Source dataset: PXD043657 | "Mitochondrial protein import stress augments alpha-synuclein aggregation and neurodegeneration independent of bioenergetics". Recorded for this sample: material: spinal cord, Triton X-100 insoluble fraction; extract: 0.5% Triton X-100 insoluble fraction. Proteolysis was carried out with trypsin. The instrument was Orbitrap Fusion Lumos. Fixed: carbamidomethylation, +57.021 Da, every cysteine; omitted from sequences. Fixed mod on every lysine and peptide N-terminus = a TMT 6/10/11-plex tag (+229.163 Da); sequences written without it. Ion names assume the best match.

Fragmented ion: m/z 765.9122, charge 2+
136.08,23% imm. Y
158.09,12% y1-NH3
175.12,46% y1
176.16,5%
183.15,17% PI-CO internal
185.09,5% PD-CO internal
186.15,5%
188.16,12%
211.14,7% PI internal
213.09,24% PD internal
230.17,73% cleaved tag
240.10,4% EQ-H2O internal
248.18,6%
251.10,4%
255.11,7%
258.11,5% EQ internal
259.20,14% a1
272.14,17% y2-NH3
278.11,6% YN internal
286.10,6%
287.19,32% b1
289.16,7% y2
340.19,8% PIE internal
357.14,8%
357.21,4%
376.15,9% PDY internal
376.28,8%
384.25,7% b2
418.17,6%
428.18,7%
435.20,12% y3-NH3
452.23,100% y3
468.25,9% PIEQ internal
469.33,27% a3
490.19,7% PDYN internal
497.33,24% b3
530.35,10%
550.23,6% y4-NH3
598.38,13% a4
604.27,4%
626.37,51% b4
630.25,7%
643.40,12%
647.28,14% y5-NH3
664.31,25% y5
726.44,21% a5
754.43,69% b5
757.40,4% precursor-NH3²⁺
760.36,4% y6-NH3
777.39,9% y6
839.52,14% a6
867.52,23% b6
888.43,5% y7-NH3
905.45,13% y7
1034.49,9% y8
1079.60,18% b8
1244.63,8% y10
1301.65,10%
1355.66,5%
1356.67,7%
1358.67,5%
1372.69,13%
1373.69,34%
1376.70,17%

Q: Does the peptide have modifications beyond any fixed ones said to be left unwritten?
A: Negative.

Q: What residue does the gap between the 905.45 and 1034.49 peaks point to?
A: A difference of 129.04 is observed; it matches glutamate (E), residue mass 129.04.

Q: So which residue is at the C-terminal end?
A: Arginine, i.e. R.

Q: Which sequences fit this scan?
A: GPIEQLPDYNR, 99%

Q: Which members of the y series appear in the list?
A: y1, y2, y3, y5, y6, y7, y8 and y10.

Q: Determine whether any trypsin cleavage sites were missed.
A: None were missed.